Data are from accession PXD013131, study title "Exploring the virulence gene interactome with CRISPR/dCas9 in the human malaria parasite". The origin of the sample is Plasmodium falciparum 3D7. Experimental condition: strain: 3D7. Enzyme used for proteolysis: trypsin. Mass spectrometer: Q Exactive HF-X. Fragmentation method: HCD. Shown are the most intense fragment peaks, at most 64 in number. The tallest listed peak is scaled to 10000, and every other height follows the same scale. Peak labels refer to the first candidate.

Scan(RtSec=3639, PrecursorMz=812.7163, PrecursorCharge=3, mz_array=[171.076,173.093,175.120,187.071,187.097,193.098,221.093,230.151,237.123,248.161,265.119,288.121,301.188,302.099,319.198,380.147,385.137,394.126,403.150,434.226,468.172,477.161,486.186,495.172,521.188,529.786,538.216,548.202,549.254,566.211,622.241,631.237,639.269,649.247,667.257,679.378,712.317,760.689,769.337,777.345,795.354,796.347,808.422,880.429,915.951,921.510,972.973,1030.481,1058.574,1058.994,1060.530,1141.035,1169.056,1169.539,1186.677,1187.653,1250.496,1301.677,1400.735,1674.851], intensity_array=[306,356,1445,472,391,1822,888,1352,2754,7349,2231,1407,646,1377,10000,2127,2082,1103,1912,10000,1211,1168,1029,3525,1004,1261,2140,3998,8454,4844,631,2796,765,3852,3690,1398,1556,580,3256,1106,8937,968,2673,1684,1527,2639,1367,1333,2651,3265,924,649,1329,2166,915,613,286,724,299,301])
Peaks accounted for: [(175.120, "y1+ +R"), (679.378, "y5+"), (808.422, "y6+ +E"), (921.510, "y7+ +I"), (1058.574, "y8+ +H"), (529.786, "y8++"), (1186.677, "y9+ +K"), (1301.677, "y10+ +D"), (1400.735, "y11+ +V"), (880.429, "y14++ +DED"), (915.951, "y15++ +A"), (972.973, "y16++ +N"), (1030.481, "y17++ +D"), (1058.994, "y18++ +G"), (760.689, "y19+++ +Y"), (1169.056, "y20++ +G"), (1250.496, "b12+")]
Match: VGYGDNADEDVDKHIEYLVER, confident, 99%
Mass error: +1.2 ppm
Explained intensity: 19%
Bonds covered: 15 of 20
Source protein: Lysine-rich membrane-associated PHISTb protein (PF3D7_0532400, Q8I3F0)
Position in protein: 351-371
Species: Plasmodium falciparum